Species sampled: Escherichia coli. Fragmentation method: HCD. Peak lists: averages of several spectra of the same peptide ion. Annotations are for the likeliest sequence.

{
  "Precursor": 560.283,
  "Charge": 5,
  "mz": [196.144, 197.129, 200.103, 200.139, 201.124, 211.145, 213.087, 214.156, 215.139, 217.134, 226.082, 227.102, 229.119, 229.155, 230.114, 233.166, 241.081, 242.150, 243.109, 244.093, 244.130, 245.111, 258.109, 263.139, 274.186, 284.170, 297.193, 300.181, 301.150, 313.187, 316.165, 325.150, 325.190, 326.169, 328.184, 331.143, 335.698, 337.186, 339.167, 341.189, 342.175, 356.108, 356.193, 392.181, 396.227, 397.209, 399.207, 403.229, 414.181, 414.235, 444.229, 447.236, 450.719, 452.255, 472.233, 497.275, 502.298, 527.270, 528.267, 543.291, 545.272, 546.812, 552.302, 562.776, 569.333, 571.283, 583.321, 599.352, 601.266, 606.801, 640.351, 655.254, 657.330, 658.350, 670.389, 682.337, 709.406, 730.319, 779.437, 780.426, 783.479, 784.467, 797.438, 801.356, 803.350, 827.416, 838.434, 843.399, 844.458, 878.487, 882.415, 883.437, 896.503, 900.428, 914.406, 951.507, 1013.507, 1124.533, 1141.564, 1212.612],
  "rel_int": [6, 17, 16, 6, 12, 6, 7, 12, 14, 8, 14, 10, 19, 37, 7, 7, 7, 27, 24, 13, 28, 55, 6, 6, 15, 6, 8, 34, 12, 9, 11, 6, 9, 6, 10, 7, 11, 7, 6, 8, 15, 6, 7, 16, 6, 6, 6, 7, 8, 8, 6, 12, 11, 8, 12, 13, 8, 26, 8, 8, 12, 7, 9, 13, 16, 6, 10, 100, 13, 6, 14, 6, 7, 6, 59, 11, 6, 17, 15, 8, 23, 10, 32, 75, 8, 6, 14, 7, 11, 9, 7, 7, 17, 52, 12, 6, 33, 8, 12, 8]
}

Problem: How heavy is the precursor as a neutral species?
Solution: Result 2796.379 Da; calc: (m/z − 1.00728) × 5.

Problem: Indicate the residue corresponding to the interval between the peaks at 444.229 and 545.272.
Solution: The peaks are 101.043 apart, matching threonine (T) with residue mass 101.048.

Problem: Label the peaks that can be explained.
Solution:
284.17  y2 +HK
341.19  y3 +G
472.23  y4 +M
601.27  y5 +E
301.15  y5^2
730.32  y6 +E
801.36  y7 +A
450.72  y8^2 +V
1013.51  y9 +L
1141.56  y10 +Q
571.28  y10^2
1212.61  y11 +A
606.80  y11^2
657.33  y12^2 +T
843.40  y15^2 +DQE
242.15  b3 +LGA
444.23  b5 +MA
545.27  b6 +T
658.35  b7 +I
900.43  b9 +NQ
392.18  y7-18^2
1124.53  y10-17
562.78  y10-17^2
527.27  b6-18
640.35  b7-18
883.44  b9-17
214.16  a3
313.19  int AQL
328.18  int VID
331.14  int GAMA
342.18  int NQV
356.19  int INQ
414.24  int TAQL
528.27  b6-18 isotope

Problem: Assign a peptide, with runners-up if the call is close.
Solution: LGAMATINQVIDQETAQLVAEEMGHK (confidence 0.99)